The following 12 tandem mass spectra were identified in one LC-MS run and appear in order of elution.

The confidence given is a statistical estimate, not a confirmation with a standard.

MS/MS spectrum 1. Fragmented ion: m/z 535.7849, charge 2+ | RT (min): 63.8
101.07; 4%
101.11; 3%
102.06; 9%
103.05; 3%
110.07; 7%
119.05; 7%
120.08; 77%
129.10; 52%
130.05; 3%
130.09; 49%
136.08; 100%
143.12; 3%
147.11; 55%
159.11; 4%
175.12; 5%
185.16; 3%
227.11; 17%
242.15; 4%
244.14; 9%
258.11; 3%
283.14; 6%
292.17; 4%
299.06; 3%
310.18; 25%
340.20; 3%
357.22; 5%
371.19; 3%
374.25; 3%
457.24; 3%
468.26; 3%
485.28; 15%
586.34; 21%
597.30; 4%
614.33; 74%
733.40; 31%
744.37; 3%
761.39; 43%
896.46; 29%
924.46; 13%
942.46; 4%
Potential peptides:
1) SRLQEFYK	0.99
Monoisotopic mass: 1069.5556 Da; Cleavages seen: 6 of 7; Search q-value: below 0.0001; Precursor neutral mass: 1069.555 Da
Fragment annotation:
136.08 Y immonium
120.08 F immonium
614.33 b5
147.11 y1
129.10 y1-H2O
130.09 y1-NH3
761.39 b6
733.40 a6
896.46 a7
310.18 y2
586.34 a5
227.11 b2-NH3
485.28 b4
924.46 b7
102.06 E immonium
244.14 b2
357.22 b3
242.15 int. LQ
292.17 y2-H2O
597.30 b5-NH3
101.07 Q immonium
457.24 y3
101.11 K immonium
468.26 b4-NH3
340.20 b3-NH3
371.19 int. LQE
258.11 int. QE
744.37 b6-NH3

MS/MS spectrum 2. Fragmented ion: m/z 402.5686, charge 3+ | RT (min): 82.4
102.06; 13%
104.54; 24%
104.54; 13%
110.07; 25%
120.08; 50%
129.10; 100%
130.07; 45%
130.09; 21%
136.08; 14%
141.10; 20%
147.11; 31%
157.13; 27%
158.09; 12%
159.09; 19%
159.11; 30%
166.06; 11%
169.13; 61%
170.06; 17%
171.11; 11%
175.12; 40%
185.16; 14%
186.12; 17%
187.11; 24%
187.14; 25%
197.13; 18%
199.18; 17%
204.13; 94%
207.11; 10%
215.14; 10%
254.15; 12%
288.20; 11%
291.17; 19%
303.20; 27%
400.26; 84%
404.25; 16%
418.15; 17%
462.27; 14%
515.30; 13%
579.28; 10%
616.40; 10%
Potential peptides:
1) KVSFTGSVPVGK	0.90
Monoisotopic mass: 1204.6816 Da; Cleavages seen: 5 of 11; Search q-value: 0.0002; Precursor neutral mass: 1204.684 Da
Fragment annotation:
129.10 y1-H2O
204.13 y2
400.26 y4
120.08 F immonium
147.11 y1
303.20 y3
187.11 y2-NH3
130.09 y1-NH3
186.12 y2-H2O
462.27 b4
254.15 int. PVG

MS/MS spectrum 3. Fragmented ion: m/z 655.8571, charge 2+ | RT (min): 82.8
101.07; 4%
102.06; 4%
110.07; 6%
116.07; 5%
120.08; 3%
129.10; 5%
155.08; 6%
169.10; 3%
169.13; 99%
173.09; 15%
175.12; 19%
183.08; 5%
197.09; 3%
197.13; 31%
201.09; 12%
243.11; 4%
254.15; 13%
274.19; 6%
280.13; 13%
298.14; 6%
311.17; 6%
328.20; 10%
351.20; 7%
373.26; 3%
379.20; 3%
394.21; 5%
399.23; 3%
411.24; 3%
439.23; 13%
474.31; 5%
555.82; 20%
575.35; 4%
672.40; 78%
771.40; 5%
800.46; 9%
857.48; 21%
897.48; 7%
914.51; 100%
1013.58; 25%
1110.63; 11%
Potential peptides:
1) EAPVGGQPTTVVR	0.99
Monoisotopic mass: 1309.6990 Da; Cleavages seen: 11 of 12; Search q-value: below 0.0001; Precursor neutral mass: 1309.700 Da
Fragment annotation:
914.51 y9
169.13 int. PV-CO
672.40 y6
197.13 int. PV
1013.58 y10
857.48 y8
555.82 y11^2
175.12 y1
173.09 a2
280.13 b3-H2O
254.15 int. PVG
439.23 int. PVGGQ
201.09 b2
1110.63 y11
800.46 y7
897.48 y9-NH3
274.19 y2
311.17 int. PVGG
298.14 b3
183.08 b2-H2O
474.31 y4
101.07 Q immonium
243.11 int. GGQ
102.06 a1
575.35 y5
379.20 b4-H2O
169.10 int. AP
373.26 y3

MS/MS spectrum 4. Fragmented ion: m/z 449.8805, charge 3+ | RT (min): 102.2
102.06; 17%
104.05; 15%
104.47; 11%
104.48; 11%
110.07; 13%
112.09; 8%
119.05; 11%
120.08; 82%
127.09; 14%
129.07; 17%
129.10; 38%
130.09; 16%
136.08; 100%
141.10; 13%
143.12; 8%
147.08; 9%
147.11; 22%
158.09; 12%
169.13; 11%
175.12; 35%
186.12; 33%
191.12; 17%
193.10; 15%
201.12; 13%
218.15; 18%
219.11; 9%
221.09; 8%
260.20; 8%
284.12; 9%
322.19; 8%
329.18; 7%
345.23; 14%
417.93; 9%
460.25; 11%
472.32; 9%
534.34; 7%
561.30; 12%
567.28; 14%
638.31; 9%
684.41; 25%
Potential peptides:
1) AFEQAYAGYEAK	0.90
Monoisotopic mass: 1346.6143 Da; Cleavages seen: 5 of 11; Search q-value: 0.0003; Precursor neutral mass: 1346.620 Da
Fragment annotation:
136.08 Y immonium
120.08 F immonium
129.10 y1-H2O
147.11 y1
218.15 y2
191.12 a2
129.07 int. AG
102.06 E immonium
130.09 y1-NH3
193.10 int. GY-CO
567.28 y5
201.12 y2-NH3
638.31 y6
219.11 b2
221.09 int. GY
329.18 y3-H2O

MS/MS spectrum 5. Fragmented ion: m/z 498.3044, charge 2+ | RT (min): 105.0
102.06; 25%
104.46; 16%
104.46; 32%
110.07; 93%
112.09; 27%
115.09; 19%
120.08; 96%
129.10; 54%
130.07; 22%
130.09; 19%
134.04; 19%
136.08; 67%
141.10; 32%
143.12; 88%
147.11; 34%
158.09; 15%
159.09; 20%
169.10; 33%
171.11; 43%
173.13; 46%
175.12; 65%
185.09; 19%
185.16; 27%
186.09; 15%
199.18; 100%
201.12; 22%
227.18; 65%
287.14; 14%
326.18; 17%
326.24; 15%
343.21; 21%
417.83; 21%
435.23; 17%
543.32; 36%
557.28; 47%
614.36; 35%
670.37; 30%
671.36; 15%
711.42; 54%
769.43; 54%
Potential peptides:
1) IIVLGGGPNR	0.90
Monoisotopic mass: 994.5924 Da; Cleavages seen: 4 of 9; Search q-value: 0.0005; Precursor neutral mass: 994.594 Da
Fragment annotation:
199.18 a2
175.12 y1
227.18 b2
769.43 y8
557.28 y6
670.37 y7
112.09 R-NH3 immonium
158.09 y1-NH3
326.24 b3
Probable second peptide in the scan: GLDPASLPAR/2 at m/z 498.78, with b2 171.11, y3 343.21, y5 543.32, y6 614.36, y7 711.42

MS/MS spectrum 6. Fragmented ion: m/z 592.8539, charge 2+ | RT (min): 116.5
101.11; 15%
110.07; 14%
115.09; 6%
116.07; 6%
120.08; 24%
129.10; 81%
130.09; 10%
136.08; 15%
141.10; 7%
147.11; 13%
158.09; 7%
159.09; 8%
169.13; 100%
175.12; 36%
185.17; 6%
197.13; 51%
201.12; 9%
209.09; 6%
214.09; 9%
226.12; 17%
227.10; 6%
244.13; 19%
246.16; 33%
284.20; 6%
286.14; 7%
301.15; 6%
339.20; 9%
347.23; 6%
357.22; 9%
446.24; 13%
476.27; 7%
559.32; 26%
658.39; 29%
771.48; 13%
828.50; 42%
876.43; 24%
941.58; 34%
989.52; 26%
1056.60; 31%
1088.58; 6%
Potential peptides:
1) KDLGLVLAEAR	0.99
Monoisotopic mass: 1183.6925 Da; Cleavages seen: 9 of 10; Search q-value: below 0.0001; Precursor neutral mass: 1183.693 Da
Fragment annotation:
828.50 y8
175.12 y1
941.58 y9
246.16 y2
1056.60 y10
658.39 y6
559.32 y5
244.13 b2
226.12 b2-H2O
101.11 a1
771.48 y7
446.24 y4
339.20 b3-H2O
357.22 b3
286.14 int. DLG
158.09 y1-NH3
284.20 int. LGL
227.10 b2-NH3

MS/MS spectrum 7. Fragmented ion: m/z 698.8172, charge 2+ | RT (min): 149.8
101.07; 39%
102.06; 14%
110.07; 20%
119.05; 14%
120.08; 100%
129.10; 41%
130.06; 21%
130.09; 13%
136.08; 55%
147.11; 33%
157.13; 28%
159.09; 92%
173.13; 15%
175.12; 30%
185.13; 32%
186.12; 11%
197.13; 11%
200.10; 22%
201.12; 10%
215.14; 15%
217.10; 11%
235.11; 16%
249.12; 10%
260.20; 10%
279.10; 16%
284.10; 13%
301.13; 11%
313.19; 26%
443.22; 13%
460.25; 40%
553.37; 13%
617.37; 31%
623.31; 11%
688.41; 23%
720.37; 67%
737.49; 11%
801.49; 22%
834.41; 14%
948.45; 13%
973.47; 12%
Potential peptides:
1) FDWNNPYPSTR	0.99
Monoisotopic mass: 1395.6208 Da; Cleavages seen: 6 of 10; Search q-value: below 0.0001; Precursor neutral mass: 1395.620 Da
Fragment annotation:
120.08 F immonium
159.09 W immonium
720.37 y6
136.08 Y immonium
460.25 y4
175.12 y1
235.11 a2
834.41 y7
948.45 y8
443.22 y4-NH3
301.13 int. WN
623.31 y5

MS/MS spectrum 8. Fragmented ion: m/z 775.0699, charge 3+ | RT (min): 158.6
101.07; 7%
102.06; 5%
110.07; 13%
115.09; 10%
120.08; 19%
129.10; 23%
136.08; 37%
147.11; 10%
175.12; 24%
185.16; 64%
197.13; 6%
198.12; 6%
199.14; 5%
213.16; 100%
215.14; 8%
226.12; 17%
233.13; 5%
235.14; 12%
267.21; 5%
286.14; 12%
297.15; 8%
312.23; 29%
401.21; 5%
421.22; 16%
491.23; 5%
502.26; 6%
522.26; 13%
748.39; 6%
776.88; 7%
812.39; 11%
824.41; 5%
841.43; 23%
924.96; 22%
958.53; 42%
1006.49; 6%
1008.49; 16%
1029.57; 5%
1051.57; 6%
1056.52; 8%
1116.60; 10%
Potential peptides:
1) IVVYPQAGHAFLADYRPSYR	0.90
Monoisotopic mass: 2322.1909 Da; Cleavages seen: 7 of 19; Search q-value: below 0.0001; Precursor neutral mass: 2322.188 Da
Fragment annotation:
213.16 b2
185.16 a2
136.08 Y immonium
312.23 b3
175.12 y1
841.43 y6
924.96 y16^2
120.08 F immonium
226.12 int. PQ
421.22 y6^2
110.07 H immonium
522.26 y4
297.15 int. PQA
101.07 Q immonium
776.88 y13^2
198.12 int. PQ-CO
1006.49 y17^2
824.41 y6-NH3
491.23 int. PQAGH
199.14 int. VV

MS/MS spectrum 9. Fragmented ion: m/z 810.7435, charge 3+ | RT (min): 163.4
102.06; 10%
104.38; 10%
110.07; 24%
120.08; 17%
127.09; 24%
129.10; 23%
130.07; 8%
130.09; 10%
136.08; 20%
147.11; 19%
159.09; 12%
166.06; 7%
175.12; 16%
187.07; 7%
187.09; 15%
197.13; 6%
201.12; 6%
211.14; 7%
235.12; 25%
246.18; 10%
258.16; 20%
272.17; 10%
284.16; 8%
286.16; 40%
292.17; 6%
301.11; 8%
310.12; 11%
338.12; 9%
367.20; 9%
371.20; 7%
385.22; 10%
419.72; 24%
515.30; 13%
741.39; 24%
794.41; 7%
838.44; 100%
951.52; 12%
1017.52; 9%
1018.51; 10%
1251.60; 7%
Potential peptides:
1) VWVYKGDM[Oxidation]LANGELPPEAATPR	0.90
Monoisotopic mass: 2429.2049 Da; Cleavages seen: 7 of 21; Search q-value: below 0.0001; Precursor neutral mass: 2429.209 Da
Fragment annotation:
838.44 y8
286.16 b2
741.39 y7
419.72 y8^2
258.16 a2
136.08 Y immonium
175.12 y1
515.30 y5
159.09 W immonium
951.52 y9
272.17 y2
102.06 E immonium
301.11 int. NGE
187.07 int. GE
371.20 y7^2
211.14 int. LP
292.17 int. YK

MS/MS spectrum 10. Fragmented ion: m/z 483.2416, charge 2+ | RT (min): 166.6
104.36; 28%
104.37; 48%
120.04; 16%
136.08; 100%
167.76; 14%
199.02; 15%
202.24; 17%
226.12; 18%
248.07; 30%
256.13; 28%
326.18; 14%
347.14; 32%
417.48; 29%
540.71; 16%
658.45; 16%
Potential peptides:
1) SC[Carbamidomethyl]VVPQYL	0.90
Monoisotopic mass: 964.4688 Da; Cleavages seen: 2 of 7; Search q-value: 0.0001; Precursor neutral mass: 964.469 Da
Fragment annotation:
136.08 Y immonium
347.14 b3
248.07 b2

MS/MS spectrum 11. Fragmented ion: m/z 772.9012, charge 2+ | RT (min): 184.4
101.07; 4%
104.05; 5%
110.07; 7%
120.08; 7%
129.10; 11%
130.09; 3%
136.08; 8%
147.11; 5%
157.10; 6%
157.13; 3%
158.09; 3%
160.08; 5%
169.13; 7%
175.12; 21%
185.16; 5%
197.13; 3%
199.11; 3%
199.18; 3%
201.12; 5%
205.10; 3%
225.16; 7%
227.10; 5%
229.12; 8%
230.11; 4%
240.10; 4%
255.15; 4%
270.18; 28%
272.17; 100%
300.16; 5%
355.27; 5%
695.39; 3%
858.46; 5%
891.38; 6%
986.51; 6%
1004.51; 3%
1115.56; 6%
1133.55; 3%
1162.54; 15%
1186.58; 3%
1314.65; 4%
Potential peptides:
1) VGLLPEGESLYDPR	0.90
Monoisotopic mass: 1543.7882 Da; Cleavages seen: 5 of 13; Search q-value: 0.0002; Precursor neutral mass: 1543.788 Da
Fragment annotation:
272.17 y2
270.18 b3
175.12 y1
1162.54 y10
129.10 a2
136.08 Y immonium
157.10 b2
201.12 int. SL
227.10 int. PE
255.15 y2-NH3
199.11 int. PE-CO
158.09 y1-NH3
Probable second peptide in the scan: MTGAAEQYMYILR/2 at m/z 773.87, with y5 695.39, y6 858.46, y7 986.51, y8 1115.56, y9 1186.58, y11 1314.65

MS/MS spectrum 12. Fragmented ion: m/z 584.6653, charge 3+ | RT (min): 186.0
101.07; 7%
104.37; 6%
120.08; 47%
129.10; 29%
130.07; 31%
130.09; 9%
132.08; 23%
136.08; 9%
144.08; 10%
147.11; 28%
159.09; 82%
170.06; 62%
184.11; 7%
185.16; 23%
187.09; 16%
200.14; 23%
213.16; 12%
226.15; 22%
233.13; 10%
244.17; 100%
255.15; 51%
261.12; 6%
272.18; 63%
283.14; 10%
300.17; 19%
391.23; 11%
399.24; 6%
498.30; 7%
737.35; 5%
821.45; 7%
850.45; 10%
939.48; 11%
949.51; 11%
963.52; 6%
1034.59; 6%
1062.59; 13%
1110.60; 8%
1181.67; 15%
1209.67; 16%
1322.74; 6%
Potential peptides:
1) WLVIERPPEQLFPK	0.90
Monoisotopic mass: 1750.9770 Da; Cleavages seen: 5 of 13; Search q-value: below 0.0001; Precursor neutral mass: 1750.974 Da
Fragment annotation:
244.17 y2
159.09 W immonium
272.18 a2
120.08 F immonium
129.10 y1-H2O
147.11 y1
185.16 int. LV-CO
226.15 y2-H2O
300.17 b2
213.16 int. LV
391.23 y3
130.09 y1-NH3
101.07 Q immonium
498.30 int. VIER
399.24 b3

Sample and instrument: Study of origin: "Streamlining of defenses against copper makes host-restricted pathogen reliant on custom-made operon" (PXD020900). The sample is from Bordetella bronchiseptica. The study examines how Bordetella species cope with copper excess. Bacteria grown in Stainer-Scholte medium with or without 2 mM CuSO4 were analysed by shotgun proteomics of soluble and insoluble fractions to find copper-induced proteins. Sample conditions: material: cells; medium: Stainer-Scholte medium. The protein sample was treated with trypsin for digestion. The instrument in this experiment was Q Exactive.